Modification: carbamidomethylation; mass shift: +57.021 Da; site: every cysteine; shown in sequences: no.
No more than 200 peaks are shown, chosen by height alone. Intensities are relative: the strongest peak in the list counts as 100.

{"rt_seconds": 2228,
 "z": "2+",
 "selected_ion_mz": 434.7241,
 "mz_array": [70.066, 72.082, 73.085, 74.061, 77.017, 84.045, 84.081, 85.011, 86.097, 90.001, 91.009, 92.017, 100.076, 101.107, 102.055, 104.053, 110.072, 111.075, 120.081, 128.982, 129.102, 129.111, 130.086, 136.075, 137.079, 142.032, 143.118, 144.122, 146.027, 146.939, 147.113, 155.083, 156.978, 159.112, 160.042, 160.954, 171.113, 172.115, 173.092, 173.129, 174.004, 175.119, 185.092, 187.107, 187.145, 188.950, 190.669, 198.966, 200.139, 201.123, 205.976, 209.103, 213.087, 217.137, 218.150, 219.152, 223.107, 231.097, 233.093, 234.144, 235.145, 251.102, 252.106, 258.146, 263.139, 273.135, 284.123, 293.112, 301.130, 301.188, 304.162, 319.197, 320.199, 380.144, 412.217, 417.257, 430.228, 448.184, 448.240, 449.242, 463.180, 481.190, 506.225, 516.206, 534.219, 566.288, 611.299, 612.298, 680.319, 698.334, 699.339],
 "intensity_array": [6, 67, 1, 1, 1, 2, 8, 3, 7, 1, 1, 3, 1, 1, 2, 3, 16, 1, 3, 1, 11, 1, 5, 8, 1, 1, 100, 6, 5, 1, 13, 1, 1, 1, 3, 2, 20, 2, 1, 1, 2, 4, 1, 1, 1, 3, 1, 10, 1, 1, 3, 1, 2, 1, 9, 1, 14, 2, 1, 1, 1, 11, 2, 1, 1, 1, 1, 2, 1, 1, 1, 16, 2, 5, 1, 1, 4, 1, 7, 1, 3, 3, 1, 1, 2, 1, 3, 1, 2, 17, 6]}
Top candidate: AVSYETAK (secure)
Bond coverage: 6 of 7; Observed mass: 867.434 Da; Order not shown by the fragments: A1-V2
Labelled peaks: 147.113 y1 | 218.150 y2 | 319.197 y3 | 448.240 y4 | 611.299 y5 | 698.334 y6 | 171.113 b2 | 258.146 b3 | 129.102 y1-H2O | 130.086 y1-NH3 | 200.139 y2-H2O | 201.123 y2-NH3 | 301.188 y3-H2O | 430.228 y4-H2O | 680.319 y6-H2O | 143.118 a2 | 155.083 int TA-H2O | 159.112 int VS-CO | 173.092 int TA | 187.107 int VS | 213.087 int ET-H2O | 223.107 int SY-CO | 231.097 int ET | 233.093 int SY-H2O | 251.102 int SY | 293.112 int YE | 380.144 int SYE | 481.190 int SYET | 72.082 imm. V | 74.061 imm. T | 84.045 imm. E-H2O | 84.081 imm. K-NH3 | 101.107 imm. K | 102.055 imm. E | 136.075 imm. Y | 73.085 imm. V 13C | 137.079 imm. Y 13C | 144.122 a2 13C | 172.115 b2 13C | 219.152 y2 13C | 252.106 int SY 13C | 320.199 y3 13C | 449.242 y4 13C | 612.298 y5 13C | 699.339 y6 13C

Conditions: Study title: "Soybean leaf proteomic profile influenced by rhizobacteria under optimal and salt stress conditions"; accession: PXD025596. organism=Glycine max. Experimental condition: material: leaf; setting: growth chamber, vermiculite; time: 28 days after planting. The peptides come from proteins digested with trypsin. The experiment used Q Exactive HF as its mass spectrometer.